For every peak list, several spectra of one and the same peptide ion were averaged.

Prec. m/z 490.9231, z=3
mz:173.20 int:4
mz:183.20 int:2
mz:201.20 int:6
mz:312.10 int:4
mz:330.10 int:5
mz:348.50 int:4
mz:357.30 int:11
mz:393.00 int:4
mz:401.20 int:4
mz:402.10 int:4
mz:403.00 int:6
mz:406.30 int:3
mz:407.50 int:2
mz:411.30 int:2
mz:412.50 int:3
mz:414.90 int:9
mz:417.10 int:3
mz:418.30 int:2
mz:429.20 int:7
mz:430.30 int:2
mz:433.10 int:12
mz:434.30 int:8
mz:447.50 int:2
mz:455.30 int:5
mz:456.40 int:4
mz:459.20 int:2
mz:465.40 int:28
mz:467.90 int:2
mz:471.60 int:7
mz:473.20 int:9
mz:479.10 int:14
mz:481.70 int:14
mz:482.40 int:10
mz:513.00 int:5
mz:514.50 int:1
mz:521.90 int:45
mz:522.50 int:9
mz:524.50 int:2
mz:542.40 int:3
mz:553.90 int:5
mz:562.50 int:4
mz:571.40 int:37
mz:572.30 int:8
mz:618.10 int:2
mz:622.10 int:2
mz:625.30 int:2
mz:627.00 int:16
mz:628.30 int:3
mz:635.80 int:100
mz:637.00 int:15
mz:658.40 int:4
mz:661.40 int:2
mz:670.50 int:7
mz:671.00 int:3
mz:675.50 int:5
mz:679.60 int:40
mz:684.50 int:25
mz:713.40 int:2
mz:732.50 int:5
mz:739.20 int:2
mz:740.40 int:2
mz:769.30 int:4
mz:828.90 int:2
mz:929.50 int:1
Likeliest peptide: LSEVLTDSHSQVR
Certainty: firm
Other contenders: none
PTMs: none
Elemental formula: C61H103N19O23
Theoretical neutral mass: 1469.7474 Da
Backbone bonds with an ion: 7 of 12
Protein's organism: Schizosaccharomyces pombe
Order taken from the database: S8-R13
Identified fragments: [(713.40, "y6"), (357.30, "y6^2"), (414.90, "y7^2"), (929.50, "y8"), (465.40, "y8^2"), (521.90, "y9^2"), (571.40, "y10^2"), (635.80, "y11^2"), (679.60, "y12^2"), (201.20, "b2"), (330.10, "b3"), (429.20, "b4"), (542.40, "b5"), (627.00, "y11-H2O^2"), (183.20, "b2-H2O"), (411.30, "b4-H2O"), (740.40, "b7-H2O"), (173.20, "a2"), (430.30, "b4 M+1")]

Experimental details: Sample origin: Schizosaccharomyces pombe. Ion dissociation was performed by CID. Low-resolution MS/MS; allow 0.5 m/z on fragment masses.